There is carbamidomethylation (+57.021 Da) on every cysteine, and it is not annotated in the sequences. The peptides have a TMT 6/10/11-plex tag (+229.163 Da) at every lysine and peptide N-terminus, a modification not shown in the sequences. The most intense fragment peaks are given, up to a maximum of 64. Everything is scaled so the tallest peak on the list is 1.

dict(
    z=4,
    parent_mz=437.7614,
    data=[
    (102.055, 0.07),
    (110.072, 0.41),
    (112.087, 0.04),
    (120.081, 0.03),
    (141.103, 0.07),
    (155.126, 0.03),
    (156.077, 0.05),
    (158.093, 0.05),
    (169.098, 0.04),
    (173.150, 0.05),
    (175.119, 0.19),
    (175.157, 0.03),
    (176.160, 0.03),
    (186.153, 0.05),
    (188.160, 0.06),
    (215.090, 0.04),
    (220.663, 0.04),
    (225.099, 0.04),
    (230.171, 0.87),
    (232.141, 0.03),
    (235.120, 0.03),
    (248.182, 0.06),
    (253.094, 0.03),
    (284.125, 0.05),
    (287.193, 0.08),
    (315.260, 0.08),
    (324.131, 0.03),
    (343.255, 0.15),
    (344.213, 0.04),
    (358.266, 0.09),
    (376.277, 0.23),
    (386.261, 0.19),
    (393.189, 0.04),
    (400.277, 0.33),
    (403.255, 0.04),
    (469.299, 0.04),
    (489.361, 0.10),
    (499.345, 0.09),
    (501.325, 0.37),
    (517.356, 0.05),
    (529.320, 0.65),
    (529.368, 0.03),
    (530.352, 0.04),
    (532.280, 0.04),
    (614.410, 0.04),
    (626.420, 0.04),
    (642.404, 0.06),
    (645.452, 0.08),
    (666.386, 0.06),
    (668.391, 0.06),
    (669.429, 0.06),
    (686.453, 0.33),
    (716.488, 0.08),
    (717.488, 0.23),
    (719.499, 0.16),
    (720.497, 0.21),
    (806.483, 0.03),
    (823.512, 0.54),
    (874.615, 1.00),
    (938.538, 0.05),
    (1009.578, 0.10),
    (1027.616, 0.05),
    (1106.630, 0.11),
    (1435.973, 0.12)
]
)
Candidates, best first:
  LGELPADHPKGR: 99%
Mods: only the fixed ones | Formula: C72[13C]8H132N20[15N]2O21 | Matched intensity: 57% | Backbone bonds with an ion: 10 of 11 | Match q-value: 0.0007 | Source protein: Serine/threonine-protein kinase N1 (PKN1, Q16512) | Residues: 275-286 | Protein's organism: Homo sapiens | Neutral mass: 1747.016 Da | Residues the ladder does not order: P9-K10
Assignments: 230.17: cleaved tag, 529.32: b3, 823.51: y5, 110.07: imm(H), 501.33: a3, 400.28: b2, 686.45: y4, 175.12: y1, 343.26: b1, 1106.63: y8, 1009.58: y7, 315.26: a1, 102.06: imm(E), 141.10: internal PA-CO, 642.40: b4, 669.43: y4-NH3, 938.54: y6, 158.09: y1-NH3, 284.13: internal PAD, 112.09: imm(R-NH3), 225.10: internal DH-CO, 614.41: a4, 169.10: internal PA, 253.09: internal DH, 806.48: y5-NH3, 324.13: internal ADH, 235.12: internal HP, 232.14: y2

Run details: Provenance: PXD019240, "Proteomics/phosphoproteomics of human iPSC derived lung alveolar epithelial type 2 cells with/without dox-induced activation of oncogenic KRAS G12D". The sample comes from Homo sapiens. Sample conditions: strain: iPSC line with NKX2-1 GFP and SFTPC tdTomato reporters; material: iPSC-derived alveolar epithelial type 2 cells; genotype: doxycycline-inducible KRAS G12D in AAVS1; extract: whole proteome; tmt mix: doxycycline vs vehicle. Digestion: trypsin. Which instrument? Q Exactive HF-X. Fragments with a clear isotope pattern were recalculated as singly charged ions.